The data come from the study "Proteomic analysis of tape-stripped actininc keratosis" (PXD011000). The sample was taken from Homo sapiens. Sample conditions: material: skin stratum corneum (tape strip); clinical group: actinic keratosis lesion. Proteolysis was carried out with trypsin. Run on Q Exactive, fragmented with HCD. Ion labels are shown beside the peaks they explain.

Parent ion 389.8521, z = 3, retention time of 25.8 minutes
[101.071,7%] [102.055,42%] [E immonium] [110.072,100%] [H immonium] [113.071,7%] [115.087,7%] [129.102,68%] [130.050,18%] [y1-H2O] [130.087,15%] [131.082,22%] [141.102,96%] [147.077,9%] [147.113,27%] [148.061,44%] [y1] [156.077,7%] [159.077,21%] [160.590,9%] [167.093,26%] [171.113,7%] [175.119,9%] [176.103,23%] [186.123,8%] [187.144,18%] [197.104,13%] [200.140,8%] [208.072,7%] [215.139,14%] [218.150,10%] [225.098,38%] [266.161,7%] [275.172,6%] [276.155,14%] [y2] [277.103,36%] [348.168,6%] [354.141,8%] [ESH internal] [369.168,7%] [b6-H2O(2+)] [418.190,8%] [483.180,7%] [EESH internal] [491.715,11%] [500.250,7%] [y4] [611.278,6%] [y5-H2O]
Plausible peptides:
1. KSH[Carbamidomethyl]EESHKE (prob. 45%)
2. [Carbamidomethyl]-KSHEESHKE (prob. 20%)
3. KSHE[Carbamidomethyl]ESHKE (prob. 10%)
Same sequence; the site is what is uncertain.